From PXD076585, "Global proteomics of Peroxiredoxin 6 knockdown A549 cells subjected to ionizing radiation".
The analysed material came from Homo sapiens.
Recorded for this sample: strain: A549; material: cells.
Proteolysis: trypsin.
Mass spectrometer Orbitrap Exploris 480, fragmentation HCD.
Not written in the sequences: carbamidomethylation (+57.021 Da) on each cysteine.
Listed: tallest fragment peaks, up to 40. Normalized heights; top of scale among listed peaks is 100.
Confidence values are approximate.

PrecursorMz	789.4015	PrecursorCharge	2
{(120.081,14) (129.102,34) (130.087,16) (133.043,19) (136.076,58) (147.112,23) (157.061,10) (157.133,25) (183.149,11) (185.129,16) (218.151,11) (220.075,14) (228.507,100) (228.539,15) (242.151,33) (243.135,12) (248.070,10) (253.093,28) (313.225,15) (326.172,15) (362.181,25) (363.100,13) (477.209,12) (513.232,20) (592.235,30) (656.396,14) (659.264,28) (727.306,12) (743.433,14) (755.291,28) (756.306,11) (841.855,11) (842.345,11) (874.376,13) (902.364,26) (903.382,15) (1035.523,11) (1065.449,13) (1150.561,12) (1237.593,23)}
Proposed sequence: ALGVSN[Deamidated]FSHFQIEK
Confidence: highly likely, 90%
Modified residues: deamidation on N6 | Molecular formula: C72H108N18O22 | Monoisotopic mass: 1576.7886 Da | Precursor error: -0.1 ppm | Explained intensity: 25% | Backbone bonds with an ion: 6 of 13 | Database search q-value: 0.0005 | Protein: Aldo-keto reductase family 1 member B10 (AKR1B10, O60218) | Residues: 156-169 | Precursor neutral mass: 1576.788 Da | Residues whose order the peaks leave open: A1-L2, F7-E13
Fragment ions: 120.081 = immonium F, 129.102 = y1-H2O, 130.087 = y1-NH3, 147.112 = y1, 157.133 = a2, 185.129 = b2, 242.151 = b3, 1035.523 = y8, 1150.561 = y9, 1237.593 = y10